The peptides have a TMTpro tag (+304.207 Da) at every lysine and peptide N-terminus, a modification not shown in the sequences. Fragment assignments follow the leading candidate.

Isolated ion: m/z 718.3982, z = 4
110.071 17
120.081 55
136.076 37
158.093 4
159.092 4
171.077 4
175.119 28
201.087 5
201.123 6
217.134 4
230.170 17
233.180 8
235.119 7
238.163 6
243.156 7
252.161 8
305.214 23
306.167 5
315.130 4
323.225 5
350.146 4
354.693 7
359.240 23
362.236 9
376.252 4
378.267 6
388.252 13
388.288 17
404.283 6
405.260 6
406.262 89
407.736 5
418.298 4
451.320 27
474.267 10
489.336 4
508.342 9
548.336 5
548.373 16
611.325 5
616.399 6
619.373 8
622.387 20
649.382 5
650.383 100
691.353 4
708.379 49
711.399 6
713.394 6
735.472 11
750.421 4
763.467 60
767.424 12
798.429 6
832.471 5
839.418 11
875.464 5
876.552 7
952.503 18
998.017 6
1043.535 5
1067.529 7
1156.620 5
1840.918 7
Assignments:
175.12,y1 +R
359.24,y3 +LA
474.27,y4 +D
611.33,y5 +H
306.17,y5^2
708.38,y6 +P
354.69,y6^2
839.42,y7 +M
952.50,y8 +L
1067.53,y9 +D
750.42,y10^2 +K
875.46,y12^2 +SY
998.02,y15^2 +SGT
406.26,b1 +T
650.38,b3 +PF
763.47,b4 +L
876.55,b5 +L
158.09,y1-NH3
691.35,y6-NH3
378.27,a1
622.39,a3
735.47,a4
201.12,internal LS
235.12,internal PH
350.15,internal PHD
548.34,internal KD
711.40,internal YKD
798.43,internal SYKD
110.07,H immonium
120.08,F immonium
136.08,Y immonium
305.21,cleaved tag
Proposed sequence: TPFLLSGTSYKDLMPHDLAR [99%]
Modifications: only the fixed ones
Intensity explained: 72%
Bonds covered: 14 of 19
Source protein: Trifunctional enzyme subunit beta, mitochondrial (HADHB, P55084)
Residues whose order the peaks leave open: P2-F3, S6-T8, S9-Y10, L18-A19

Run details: The sample derives from Homo sapiens. Sample details: strain: LNCaP; material: nuclear lysate. Digestion of the proteins employed trypsin. The instrument in this experiment was Orbitrap Exploris 480; ions were fragmented by HCD.